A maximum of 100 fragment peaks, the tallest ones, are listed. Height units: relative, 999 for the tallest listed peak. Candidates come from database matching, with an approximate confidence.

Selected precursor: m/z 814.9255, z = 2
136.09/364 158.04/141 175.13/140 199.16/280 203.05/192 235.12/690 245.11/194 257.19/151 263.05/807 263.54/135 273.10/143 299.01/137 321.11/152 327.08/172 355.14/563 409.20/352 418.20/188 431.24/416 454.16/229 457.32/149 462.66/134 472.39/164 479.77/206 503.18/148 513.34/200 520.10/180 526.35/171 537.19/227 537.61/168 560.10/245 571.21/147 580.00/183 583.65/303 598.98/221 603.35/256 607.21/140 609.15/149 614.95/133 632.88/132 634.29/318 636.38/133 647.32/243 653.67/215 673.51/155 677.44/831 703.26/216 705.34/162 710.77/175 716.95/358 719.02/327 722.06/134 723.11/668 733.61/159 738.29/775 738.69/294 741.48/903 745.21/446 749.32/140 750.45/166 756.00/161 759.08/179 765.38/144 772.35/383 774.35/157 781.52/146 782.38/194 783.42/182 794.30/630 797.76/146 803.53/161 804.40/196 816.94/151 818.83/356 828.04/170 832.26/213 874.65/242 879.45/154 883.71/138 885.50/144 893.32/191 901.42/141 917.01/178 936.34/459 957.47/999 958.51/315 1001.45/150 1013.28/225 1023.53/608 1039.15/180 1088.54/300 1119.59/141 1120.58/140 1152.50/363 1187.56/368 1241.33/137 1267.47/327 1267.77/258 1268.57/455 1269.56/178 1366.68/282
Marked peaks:
y9+: 957.47
y3+: 431.24
y11+: 1187.56
y9+ isotope: 958.51
y10+: 1088.54
a5+: 513.34
y1-NH3+: 158.04
y1+: 175.13
ID: KIAEVMPAVGSDQQR (confidence 0.90)
Mods: none
Theoretical neutral mass: 1627.8352 Da
Cleavages seen: 5 of 14
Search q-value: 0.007
Protein match: N-acyl-D-glucosamine 2-epimerase (Tery_5018, Q10UZ4)
Location: 401-415
Measured neutral mass: 1627.836 Da
Residues the ladder does not order: K1-E4, P7-D12

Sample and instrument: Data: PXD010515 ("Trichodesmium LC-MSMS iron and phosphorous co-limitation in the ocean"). Source species: Trichodesmium erythraeum IMS101. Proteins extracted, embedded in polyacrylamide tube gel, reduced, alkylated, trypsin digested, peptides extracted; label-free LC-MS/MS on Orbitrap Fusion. Sample details: strain: IMS101. Enzyme: trypsin. Measured on Orbitrap Fusion. Fragment m/z values are accurate only to about 0.5.